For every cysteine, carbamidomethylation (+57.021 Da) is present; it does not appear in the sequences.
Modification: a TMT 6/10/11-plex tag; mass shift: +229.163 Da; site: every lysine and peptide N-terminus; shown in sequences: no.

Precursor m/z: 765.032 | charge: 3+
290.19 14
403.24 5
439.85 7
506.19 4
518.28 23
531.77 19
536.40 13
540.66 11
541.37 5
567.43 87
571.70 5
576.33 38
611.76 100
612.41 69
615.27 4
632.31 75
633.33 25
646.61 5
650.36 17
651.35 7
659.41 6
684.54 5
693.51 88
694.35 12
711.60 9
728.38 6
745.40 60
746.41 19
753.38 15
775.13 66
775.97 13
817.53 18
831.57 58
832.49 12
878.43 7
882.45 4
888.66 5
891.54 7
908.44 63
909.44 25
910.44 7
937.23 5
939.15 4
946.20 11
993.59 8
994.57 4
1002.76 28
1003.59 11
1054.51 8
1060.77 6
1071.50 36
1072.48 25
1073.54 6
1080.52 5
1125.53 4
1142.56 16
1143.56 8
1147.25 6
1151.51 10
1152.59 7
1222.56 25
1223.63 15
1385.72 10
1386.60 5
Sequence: EYQLN[+0.9840]DSAAYYLNDLDR [0.95]
Modifications: deamidation on N5
Chemical formula: C98[13C]4H150N23[15N]O36
Calculated mass: 2292.0749 Da
Intensity explained: 76%
Bond coverage: 11 of 16
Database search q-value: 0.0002
Neutral mass: 2292.074 Da
Peak identities: 611.76: b9++; 693.51: b10++; 567.43: b8-H2O++; 632.31: y5; 775.13: b11++; 908.44: y7; 745.40: y6; 831.57: b12++; 576.33: b8++; 1071.50: y8; 1002.76: b15++; 1072.48: y8 isotope; 909.44: y7 isotope; 1222.56: b9; 518.28: y4; 650.36: b3; 1142.56: y9; 1223.63: b9 isotope; 290.19: y2; 536.40: y8++; 946.20: b14++; 1385.72: b10; 1151.51: b8; 1054.51: y8-NH3; 993.59: b15-H2O++ or b6; 1143.56: y9 isotope; 651.35: b3 isotope; 1152.59: b8 isotope; 878.43: b5; 728.38: y6-NH3; 403.24: y3; 684.54: b10-H2O++; 1080.52: b7; 571.70: y9++; 888.66: b13++; 1386.60: b10 isotope; 615.27: y5-NH3; 1125.53: y9-NH3

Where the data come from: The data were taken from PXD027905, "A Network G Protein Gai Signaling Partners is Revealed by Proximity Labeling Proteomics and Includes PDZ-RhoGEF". The sample originates from Homo sapiens. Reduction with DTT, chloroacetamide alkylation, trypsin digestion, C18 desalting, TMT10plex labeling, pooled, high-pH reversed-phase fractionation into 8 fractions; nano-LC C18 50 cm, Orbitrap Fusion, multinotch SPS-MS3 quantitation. Proteins were proteolysed with trypsin. Spectra were acquired by CID fragmentation; the instrument was Orbitrap Fusion. Fragment m/z values are accurate only to about 0.5.